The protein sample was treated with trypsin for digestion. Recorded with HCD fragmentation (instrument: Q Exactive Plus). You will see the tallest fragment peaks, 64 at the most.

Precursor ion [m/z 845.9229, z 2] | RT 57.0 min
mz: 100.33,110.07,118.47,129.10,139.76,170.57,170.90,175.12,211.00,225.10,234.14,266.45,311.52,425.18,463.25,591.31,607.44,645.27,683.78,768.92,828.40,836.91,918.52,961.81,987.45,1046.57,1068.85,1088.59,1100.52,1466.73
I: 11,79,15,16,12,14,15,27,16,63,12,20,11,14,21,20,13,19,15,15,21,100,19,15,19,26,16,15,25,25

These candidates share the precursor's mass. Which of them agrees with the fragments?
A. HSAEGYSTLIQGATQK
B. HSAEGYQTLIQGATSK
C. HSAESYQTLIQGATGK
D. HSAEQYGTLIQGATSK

It is B, HSAEGYQTLIQGATSK. b and y ion matches: 5 for A, 11 for B, 3 for C and 9 for D.

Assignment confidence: 99%
Fragment ions:
- 110.07: imm H
- 129.10: y1-H2O
- 225.10: b2
- 234.14: y2
- 425.18: b4
- 463.25: y5
- 591.31: y6
- 645.27: b6
- 836.91: parent-H2O^2
- 918.52: y9
- 987.45: b9
- 1046.57: y10
- 1100.52: b10
- 1466.73: y14